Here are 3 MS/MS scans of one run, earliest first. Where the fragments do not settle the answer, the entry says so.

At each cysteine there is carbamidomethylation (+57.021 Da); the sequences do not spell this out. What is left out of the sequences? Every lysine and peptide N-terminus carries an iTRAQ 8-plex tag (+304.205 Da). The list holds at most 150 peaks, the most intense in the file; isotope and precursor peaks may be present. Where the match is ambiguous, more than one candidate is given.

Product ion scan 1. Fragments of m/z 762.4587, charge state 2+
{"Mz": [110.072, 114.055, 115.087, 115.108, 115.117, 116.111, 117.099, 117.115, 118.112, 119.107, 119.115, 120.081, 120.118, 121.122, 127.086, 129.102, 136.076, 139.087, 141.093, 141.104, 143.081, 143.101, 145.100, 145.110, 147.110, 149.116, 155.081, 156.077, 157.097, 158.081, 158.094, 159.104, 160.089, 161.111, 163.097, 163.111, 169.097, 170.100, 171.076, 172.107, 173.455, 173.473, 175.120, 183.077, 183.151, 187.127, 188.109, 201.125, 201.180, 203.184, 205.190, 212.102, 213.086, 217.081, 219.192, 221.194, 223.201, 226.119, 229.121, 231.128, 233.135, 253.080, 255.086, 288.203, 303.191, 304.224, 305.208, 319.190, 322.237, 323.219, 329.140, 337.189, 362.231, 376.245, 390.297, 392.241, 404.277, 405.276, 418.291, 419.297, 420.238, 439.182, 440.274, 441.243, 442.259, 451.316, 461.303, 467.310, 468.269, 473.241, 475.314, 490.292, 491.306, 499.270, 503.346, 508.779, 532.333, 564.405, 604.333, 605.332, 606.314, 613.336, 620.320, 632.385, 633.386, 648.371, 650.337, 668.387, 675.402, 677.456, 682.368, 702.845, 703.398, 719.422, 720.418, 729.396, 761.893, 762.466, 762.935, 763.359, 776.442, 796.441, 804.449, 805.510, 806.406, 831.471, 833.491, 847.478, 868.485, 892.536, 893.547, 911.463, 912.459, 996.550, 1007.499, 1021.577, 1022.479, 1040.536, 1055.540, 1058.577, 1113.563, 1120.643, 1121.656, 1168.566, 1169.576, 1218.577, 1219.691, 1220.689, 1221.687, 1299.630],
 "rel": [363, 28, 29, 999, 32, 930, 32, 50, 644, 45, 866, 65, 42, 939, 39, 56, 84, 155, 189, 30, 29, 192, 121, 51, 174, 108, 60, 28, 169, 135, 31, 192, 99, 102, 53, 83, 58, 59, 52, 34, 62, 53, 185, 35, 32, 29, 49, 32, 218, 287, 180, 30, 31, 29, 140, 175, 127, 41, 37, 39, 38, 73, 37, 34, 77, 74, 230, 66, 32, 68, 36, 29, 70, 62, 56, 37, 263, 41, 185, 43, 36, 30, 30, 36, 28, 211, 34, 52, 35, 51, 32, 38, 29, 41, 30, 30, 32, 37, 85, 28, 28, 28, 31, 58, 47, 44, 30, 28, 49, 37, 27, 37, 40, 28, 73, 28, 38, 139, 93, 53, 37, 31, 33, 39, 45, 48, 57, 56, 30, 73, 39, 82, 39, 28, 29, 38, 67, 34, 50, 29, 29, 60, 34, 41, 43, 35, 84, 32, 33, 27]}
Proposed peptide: VLDSGAP[Oxidation]IK
Confidence in the match: 0.40
Assigned peaks: 115.108 -> reporter ion, 115.117 -> reporter ion, 116.111 -> reporter ion, 117.115 -> reporter ion, 118.112 -> reporter ion, 119.107 -> reporter ion, 119.115 -> reporter ion, 120.118 -> reporter ion, 121.122 -> reporter ion, 404.277 -> b1+, 451.316 -> y1+, 564.405 -> y2+, 632.385 -> b3+, 633.386 -> b3+ M+1, 677.456 -> y3+, 719.422 -> b4+, 762.466 -> precursor++, 776.442 -> b5+, 805.510 -> y5+, 847.478 -> b6+, 892.536 -> y6+, 1120.643 -> y8+

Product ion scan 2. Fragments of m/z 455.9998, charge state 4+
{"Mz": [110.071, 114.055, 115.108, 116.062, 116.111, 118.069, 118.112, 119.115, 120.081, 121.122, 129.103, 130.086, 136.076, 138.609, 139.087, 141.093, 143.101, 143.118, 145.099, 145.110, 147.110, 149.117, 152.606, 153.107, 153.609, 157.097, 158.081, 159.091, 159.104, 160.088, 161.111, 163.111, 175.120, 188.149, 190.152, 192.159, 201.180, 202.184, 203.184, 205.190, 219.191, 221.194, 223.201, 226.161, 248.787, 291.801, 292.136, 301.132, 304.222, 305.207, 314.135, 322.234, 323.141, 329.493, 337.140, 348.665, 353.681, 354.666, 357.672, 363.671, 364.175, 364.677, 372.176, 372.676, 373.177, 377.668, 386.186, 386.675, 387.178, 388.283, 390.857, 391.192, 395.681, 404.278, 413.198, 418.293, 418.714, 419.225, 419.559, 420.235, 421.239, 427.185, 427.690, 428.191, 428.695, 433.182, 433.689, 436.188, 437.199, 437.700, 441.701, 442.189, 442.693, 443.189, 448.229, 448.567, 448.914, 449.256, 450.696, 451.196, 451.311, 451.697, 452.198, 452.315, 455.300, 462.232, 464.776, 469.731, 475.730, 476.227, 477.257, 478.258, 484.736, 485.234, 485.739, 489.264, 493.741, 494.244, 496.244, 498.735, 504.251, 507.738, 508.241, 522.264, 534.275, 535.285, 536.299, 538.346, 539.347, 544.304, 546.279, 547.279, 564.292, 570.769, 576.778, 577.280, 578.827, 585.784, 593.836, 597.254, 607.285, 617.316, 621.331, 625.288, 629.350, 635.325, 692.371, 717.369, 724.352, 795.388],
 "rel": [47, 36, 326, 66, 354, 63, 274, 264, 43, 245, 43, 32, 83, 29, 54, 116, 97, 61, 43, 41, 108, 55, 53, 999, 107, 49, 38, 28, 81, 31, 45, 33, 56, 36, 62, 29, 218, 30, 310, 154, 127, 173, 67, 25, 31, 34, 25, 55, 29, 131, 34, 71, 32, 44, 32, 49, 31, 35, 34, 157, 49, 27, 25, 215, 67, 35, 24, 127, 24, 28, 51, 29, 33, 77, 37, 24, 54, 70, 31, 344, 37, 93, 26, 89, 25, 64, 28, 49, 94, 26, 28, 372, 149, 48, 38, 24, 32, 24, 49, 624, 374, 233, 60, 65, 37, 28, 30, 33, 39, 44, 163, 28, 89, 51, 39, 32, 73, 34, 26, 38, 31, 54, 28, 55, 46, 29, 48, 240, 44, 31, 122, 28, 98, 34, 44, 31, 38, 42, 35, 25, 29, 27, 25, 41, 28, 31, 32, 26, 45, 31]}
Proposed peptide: DGSAVEIVGLSK and a calcium ion in place of two protons (+37.947 Da), position not fixed by the fragments
Confidence in the match: 0.90
Assigned peaks: 115.108 -> reporter ion, 116.111 -> reporter ion, 118.112 -> reporter ion, 119.115 -> reporter ion, 121.122 -> reporter ion, 226.161 -> y1++, 305.207 -> cleaved tag, 420.235 -> b1+, 421.239 -> b1+ M+1, 451.311 -> y1+, 452.315 -> y1+ M+1, 477.257 -> b2+, 478.258 -> b2+ M+1, 536.299 -> a3+, 538.346 -> y2+, 539.347 -> y2+ M+1, 544.304 -> y7++, 546.279 -> b3-H2O+, 547.279 -> b3-H2O+ M+1, 564.292 -> b3+, 593.836 -> y8++, 617.316 -> b4-H2O+, 629.350 -> y9++, 635.325 -> b4+, 692.371 -> y11-H2O++

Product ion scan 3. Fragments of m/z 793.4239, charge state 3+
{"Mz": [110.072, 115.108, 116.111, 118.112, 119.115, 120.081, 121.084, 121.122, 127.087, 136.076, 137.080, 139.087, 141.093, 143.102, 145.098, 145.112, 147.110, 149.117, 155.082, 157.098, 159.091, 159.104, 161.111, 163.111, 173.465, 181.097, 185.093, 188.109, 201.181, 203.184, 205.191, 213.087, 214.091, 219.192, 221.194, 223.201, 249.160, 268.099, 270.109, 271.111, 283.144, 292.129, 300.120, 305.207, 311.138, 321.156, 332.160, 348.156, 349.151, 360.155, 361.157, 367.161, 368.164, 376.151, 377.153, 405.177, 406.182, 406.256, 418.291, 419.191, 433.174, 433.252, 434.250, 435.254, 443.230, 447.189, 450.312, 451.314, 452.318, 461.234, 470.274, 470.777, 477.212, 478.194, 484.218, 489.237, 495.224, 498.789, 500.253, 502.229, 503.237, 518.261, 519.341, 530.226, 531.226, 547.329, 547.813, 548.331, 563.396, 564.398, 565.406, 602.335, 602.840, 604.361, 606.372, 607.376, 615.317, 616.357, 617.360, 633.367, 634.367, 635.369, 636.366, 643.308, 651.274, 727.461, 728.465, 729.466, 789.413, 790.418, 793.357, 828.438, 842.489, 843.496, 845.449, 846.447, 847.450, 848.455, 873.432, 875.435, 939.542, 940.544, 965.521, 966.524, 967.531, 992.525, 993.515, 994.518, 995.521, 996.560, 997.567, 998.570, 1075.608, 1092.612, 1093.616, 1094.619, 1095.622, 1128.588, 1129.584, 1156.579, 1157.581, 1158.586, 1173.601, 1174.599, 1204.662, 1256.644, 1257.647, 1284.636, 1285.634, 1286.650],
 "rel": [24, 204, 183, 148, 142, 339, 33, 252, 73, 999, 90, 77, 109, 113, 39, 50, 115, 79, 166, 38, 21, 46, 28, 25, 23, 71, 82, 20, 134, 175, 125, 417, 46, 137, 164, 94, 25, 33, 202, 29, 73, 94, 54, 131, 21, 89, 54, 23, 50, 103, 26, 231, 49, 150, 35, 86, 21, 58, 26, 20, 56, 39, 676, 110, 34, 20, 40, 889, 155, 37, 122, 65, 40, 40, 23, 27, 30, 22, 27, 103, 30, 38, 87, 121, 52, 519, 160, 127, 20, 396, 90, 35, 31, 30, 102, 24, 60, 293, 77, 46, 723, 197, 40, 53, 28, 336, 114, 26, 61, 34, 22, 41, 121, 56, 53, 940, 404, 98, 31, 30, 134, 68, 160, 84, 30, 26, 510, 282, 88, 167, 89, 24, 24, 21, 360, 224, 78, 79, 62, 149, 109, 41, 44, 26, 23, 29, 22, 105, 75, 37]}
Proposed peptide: ELSPDFYQPGPDYIK at M+1
Confidence in the match: 0.99
Assigned peaks: 115.108 -> reporter ion, 116.111 -> reporter ion, 118.112 -> reporter ion, 119.115 -> reporter ion, 121.122 -> reporter ion, 127.087 -> PG-CO internal, 136.076 -> imm Y, 137.080 -> imm Y M+1, 155.082 -> PG internal, 157.098 -> SP-CO internal, 185.093 -> SP internal, 213.087 -> PD internal, 214.091 -> PD internal M+1, 270.109 -> GPD internal, 271.111 -> GPD internal M+1, 283.144 -> FY-CO internal, 292.129 -> YQ internal, 300.120 -> SPD internal, 311.138 -> FY internal, 360.155 -> PDF internal, 361.157 -> PDF internal M+1, 367.161 -> PGPD internal, 368.164 -> PGPD internal M+1, 376.151 -> PDY internal, 377.153 -> PDY internal M+1, 406.256 -> a1+, 434.250 -> b1+, 435.254 -> b1+ M+1, 447.189 -> SPDF internal, 451.314 -> y1+, 452.318 -> y1+ M+1, 470.274 -> y5++, 470.777 -> y5++ M+1, 498.789 -> y6++, 519.341 -> a2+, 530.226 -> PGPDY internal, 531.226 -> PGPDY internal M+1, 564.398 -> y2+, 565.406 -> y2+ M+1, 602.335 -> y8-H2O++, 602.840 -> y8-H2O++ M+1, 606.372 -> a3+, 607.376 -> a3+ M+1, 616.357 -> b3-H2O+, 617.360 -> b3-H2O+ M+1, 634.367 -> b3+, 635.369 -> b3+ M+1, 643.308 -> PGPDYI internal, 651.274 -> PDFYQ internal, 727.461 -> y3+, 728.465 -> y3+ M+1, 729.466 -> y3+ M+2, 828.438 -> b5-H2O+, 842.489 -> y4+, 843.496 -> y4+ M+1, 846.447 -> b5+, 847.450 -> b5+ M+1, 848.455 -> b5+ M+2, 939.542 -> y5+, 940.544 -> y5+ M+1, 965.521 -> a6+, 966.524 -> a6+ M+1, 967.531 -> a6+ M+2, 993.515 -> b6+, 994.518 -> b6+ M+1, 995.521 -> b6+ M+2, 996.560 -> y6+, 997.567 -> y6+ M+1, 998.570 -> y6+ M+2, 1075.608 -> y7-H2O+, 1093.616 -> y7+, 1094.619 -> y7+ M+1, 1095.622 -> y7+ M+2, 1128.588 -> a7+, 1129.584 -> a7+ M+1, 1156.579 -> b7+, 1157.581 -> b7+ M+1, 1158.586 -> b7+ M+2, 1256.644 -> a8+, 1257.647 -> a8+ M+1, 1284.636 -> b8+, 1285.634 -> b8+ M+1

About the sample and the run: organism=Sus scrofa domesticus. Weaned piglets were fed a control diet (1.31% lysine), a lysine-deficient diet (0.83%), or a lysine-deficient diet followed by rescue with the control level, to test whether satellite cells and the mTORC1 pathway mediate lysine-driven muscle growth. Longissimus dorsi muscle from day 28 was analysed by 8-plex iTRAQ proteomics, with the three diet groups multiplexed in each run. Sample conditions: run type: fraction series; strain: Duroc x Landrace x Large White crossbred; material: longissimus dorsi skeletal muscle; multiplexed diets: control (1.31% lysine), lysine deficiency (0.83% lysine), lysine rescue, pooled reference; fraction: 12. The peptides result from digestion with trypsin. Mass spectrometer Orbitrap Fusion, fragmentation HCD.